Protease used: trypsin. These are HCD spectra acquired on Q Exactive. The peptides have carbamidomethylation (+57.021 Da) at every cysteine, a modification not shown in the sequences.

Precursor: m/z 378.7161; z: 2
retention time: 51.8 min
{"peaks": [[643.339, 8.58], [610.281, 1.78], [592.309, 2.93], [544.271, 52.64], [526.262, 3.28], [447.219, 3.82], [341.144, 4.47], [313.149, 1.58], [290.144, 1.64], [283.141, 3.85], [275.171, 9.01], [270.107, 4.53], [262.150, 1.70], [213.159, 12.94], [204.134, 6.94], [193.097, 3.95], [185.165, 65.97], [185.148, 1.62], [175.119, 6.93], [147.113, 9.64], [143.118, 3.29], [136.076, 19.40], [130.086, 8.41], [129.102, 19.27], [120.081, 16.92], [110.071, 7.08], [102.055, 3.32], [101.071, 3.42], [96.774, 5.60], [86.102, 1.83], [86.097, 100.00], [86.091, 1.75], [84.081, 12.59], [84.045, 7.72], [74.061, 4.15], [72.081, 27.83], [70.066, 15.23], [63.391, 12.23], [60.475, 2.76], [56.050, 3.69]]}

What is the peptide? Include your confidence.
{"LVGPDAGK": 0.98}

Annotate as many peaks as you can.
86.097 imm L/I
185.165 a2
544.271 y6
72.081 imm V
129.102 y1-H2O
70.066 imm P
213.159 b2
84.081 imm K-NH3
147.113 y1
275.171 y3
643.339 y7
130.086 y1-NH3
204.134 y2
270.107 int(GPD)
341.144 int(GPDA)
526.262 y6-H2O
592.309 b7-H2O

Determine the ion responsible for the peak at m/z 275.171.
m/z 275.171 corresponds to y3, i.e. the last 3 residues (AGK), charge 1+.

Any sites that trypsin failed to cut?
None.

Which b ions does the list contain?
b2.

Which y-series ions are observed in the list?
y1, y2, y3, y6 and y7.